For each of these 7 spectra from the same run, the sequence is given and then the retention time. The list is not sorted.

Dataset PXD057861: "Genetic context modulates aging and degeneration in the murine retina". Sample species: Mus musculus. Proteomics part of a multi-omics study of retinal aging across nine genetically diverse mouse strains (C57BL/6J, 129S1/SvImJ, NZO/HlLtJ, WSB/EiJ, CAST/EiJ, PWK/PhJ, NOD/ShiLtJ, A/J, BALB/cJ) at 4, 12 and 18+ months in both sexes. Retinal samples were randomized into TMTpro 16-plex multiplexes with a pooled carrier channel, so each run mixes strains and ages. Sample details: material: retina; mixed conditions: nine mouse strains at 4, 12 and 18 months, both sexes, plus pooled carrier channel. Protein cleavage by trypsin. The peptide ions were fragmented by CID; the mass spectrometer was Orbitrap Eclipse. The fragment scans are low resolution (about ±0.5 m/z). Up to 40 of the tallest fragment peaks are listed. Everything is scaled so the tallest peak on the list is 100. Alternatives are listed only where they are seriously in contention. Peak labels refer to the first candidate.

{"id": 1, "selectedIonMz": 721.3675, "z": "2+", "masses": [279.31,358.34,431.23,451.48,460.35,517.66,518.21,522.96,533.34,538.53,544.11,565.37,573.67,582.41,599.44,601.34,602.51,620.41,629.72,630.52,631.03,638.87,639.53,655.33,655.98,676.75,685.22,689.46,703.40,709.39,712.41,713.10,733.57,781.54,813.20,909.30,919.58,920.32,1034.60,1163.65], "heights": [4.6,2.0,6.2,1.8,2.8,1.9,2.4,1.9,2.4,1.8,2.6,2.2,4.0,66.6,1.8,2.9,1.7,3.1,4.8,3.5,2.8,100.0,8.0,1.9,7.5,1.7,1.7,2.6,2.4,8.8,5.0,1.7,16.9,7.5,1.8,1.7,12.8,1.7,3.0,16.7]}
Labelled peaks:
| m/z | ion |
|---|---|
| 279.31 | y2 |
| 709.39 | y5 |
| 533.34 | b2 |
| 620.41 | b3 |
| 733.57 | b4 |
| 919.58 | b5 |
| 1034.60 | b6 |
| 1163.65 | b7 |
| 712.41 | p-H2O²⁺ |
Ranked matches:
- (tmtpro)-NNSIWDELF (confidence 99%)
Elution time: 141.9 minutes

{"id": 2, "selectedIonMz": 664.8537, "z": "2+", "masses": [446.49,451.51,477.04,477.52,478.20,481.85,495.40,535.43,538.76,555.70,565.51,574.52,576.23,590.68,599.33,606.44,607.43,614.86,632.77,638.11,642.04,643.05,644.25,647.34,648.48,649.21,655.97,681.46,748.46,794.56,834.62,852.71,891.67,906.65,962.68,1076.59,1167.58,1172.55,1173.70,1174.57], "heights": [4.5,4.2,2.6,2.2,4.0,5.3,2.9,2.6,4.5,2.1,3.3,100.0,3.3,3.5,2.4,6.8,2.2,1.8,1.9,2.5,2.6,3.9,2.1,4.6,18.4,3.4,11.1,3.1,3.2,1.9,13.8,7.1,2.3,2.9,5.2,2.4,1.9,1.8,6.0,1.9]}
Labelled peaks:
| m/z | ion |
|---|---|
| 495.40 | y5 |
| 681.46 | y6 |
| 535.43 | b2 |
| 648.48 | b3 |
| 834.62 | b4 |
| 891.67 | b5 |
| 962.68 | b6 |
| 1076.59 | b7 |
| 655.97 | p-H2O²⁺ |
Ranked matches:
- (tmtpro)-MVIWGANAY (confidence 99%)
Elution time: 118.8 minutes

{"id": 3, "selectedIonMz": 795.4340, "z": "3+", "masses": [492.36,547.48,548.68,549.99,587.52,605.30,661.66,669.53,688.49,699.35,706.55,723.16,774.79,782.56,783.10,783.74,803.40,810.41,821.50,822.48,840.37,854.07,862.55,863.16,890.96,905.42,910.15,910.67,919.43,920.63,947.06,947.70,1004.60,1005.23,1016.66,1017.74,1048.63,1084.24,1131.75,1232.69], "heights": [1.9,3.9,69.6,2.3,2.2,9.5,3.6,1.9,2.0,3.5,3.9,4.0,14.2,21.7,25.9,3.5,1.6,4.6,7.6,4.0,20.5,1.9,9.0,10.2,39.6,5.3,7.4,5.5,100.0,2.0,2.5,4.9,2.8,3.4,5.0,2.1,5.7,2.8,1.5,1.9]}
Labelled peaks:
| m/z | ion |
|---|---|
| 548.68 | y2 |
| 661.66 | y3 |
| 605.30 | y5²⁺ |
| 782.56 | y8²⁺ |
| 840.37 | y9²⁺ |
| 890.96 | y10²⁺ |
| 492.36 | b5 |
| 706.55 | b7 |
| 821.50 | b8 |
| 862.55 | b13²⁺ |
| 919.43 | b14²⁺ |
| 587.52 | b6-H2O |
| 688.49 | b7-H2O |
| 910.15 | b14-H2O²⁺ |
| 822.48 | b8 13C |
Ranked matches:
- AFASDITDPEEDK(tmtpro)IPK(tmtpro) (confidence 99%)
Elution time: 76.2 minutes

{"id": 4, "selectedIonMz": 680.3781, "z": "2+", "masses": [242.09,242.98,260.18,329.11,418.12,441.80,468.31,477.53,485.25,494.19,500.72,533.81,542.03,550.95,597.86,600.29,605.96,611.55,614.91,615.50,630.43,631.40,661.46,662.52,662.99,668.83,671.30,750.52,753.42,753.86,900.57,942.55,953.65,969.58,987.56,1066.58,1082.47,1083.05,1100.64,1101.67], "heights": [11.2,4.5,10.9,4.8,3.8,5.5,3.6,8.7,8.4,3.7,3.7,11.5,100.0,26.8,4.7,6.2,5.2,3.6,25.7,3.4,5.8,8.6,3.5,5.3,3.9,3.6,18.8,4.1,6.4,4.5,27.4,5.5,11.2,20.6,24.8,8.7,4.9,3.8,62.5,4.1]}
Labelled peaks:
| m/z | ion |
|---|---|
| 260.18 | y2 |
| 468.31 | b1 |
| 753.42 | b4 |
| 900.57 | b5 |
| 987.56 | b6 |
| 1100.64 | b7 |
| 969.58 | b6-H2O |
| 671.30 | p-H2O²⁺ |
| 1101.67 | b7 13C |
Ranked matches:
- (tmtpro)-YGDLFSLQL (confidence 99%)
Elution time: 143.2 minutes

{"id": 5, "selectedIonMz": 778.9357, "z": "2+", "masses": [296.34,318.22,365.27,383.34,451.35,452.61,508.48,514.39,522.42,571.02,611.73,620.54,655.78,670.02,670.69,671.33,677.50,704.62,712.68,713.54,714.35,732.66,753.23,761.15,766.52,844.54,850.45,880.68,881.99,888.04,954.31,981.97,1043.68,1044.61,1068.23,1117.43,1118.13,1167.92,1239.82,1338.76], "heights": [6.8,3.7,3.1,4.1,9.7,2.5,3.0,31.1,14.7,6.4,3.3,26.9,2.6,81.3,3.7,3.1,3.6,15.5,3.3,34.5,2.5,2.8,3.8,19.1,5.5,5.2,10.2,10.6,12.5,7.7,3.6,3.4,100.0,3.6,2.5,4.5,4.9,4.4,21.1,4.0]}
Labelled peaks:
| m/z | ion |
|---|---|
| 318.22 | y3 |
| 514.39 | y5 |
| 677.50 | y6 |
| 766.52 | b4 |
| 880.68 | b5 |
| 1043.68 | b6 |
| 1239.82 | b8 |
| 1338.76 | b9 |
| 620.54 | b3-H2O |
| 1044.61 | b6 13C |
Ranked matches:
- (tmtpro)-SFVQNYPVVSI (confidence 99%)
Elution time: 118.7 minutes

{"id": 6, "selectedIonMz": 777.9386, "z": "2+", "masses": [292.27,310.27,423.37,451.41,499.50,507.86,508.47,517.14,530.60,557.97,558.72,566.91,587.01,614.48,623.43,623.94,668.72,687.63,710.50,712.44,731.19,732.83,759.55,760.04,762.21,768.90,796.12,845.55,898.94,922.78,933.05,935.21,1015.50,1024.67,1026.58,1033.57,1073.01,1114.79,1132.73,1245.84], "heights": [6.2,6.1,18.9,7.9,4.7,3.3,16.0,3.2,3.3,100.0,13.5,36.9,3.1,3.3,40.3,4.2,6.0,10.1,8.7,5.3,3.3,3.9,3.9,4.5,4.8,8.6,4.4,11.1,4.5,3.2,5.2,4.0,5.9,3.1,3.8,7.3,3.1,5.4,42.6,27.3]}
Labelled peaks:
| m/z | ion |
|---|---|
| 310.27 | y2 |
| 423.37 | y3 |
| 623.43 | y5 |
| 710.50 | y6 |
| 845.55 | b5 |
| 1033.57 | b7 |
| 1132.73 | b8 |
| 1245.84 | b9 |
| 292.27 | y2-H2O |
| 1114.79 | b8-H2O |
| 768.90 | p-H2O²⁺ |
Ranked matches:
- (tmtpro)-IQDALSTVLQY (confidence 99%)
Elution time: 138.1 minutes

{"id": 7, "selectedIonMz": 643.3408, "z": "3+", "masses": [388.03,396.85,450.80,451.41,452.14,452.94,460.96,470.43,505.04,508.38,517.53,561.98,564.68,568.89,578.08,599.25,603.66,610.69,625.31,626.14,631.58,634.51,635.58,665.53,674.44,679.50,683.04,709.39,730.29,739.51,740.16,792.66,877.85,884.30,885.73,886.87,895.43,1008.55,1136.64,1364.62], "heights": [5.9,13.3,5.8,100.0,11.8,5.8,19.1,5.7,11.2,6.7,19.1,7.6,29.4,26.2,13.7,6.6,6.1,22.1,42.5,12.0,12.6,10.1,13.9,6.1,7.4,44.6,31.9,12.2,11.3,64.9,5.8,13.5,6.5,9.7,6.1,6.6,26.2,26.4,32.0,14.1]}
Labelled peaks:
| m/z | ion |
|---|---|
| 451.41 | y1 |
| 564.68 | y2 |
| 679.50 | y3 |
| 792.66 | y4 |
| 396.85 | y4²⁺ |
| 460.96 | y5²⁺ |
| 517.53 | y6²⁺ |
| 610.69 | y7²⁺ |
| 709.39 | b6 |
| 895.43 | b7 |
| 1008.55 | b8 |
| 505.04 | b8²⁺ |
| 1136.64 | b9 |
| 568.89 | b9²⁺ |
| 625.31 | b10²⁺ |
| 1364.62 | b11 |
| 683.04 | b11²⁺ |
| 739.51 | b12²⁺ |
| 508.38 | y6-H2O²⁺ |
| 665.53 | y8-H2O²⁺ |
Ranked matches:
- YQDSSQWLQIDLK(tmtpro) (confidence 99%)
Elution time: 102.5 minutes